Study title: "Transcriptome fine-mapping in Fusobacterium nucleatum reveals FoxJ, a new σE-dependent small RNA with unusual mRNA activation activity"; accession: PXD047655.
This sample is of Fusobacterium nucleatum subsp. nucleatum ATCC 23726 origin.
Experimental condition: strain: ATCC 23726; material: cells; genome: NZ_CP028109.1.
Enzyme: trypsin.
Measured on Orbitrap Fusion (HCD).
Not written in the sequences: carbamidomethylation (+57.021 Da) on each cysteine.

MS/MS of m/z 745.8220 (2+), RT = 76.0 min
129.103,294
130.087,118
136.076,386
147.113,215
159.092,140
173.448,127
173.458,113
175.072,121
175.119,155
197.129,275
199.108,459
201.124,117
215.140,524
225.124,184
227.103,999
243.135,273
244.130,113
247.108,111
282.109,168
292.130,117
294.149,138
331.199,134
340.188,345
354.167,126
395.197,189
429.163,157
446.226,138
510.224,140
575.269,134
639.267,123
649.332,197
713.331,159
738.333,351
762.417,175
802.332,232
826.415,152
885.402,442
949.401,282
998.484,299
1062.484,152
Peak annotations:
ion	m/z
y1 +K	147.113
y2 +M[+15.9949]	294.149
y3 +T	395.197
y4 +D	510.224
y5 +E	639.267
y6 +Y	802.332
y7 +F	949.401
y8 +L	1062.484
b4	429.163
y1-H2O	129.103
y1-NH3	130.087
y3-CH4SO	331.199
y4-CH4SO	446.226
y5-CH4SO	575.269
y6-CH4SO	738.333
y7-CH4SO	885.402
y8-CH4SO	998.484
b3-H2O	282.109
a2	175.072
int PEL	340.188
imm Y	136.076
Proposed sequence: DSPELFYEDTM[+15.9949]K
How sure: secure, 99%
Modifications: oxidation on M11
Theoretical neutral mass: 1489.6283 Da
Mass error: +0.8 ppm
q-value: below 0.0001
Source protein: Urocanate reductase (HMPREF0397_1462, D5RE27)
Species: Fusobacterium nucleatum
Precursor neutral mass: 1489.629 Da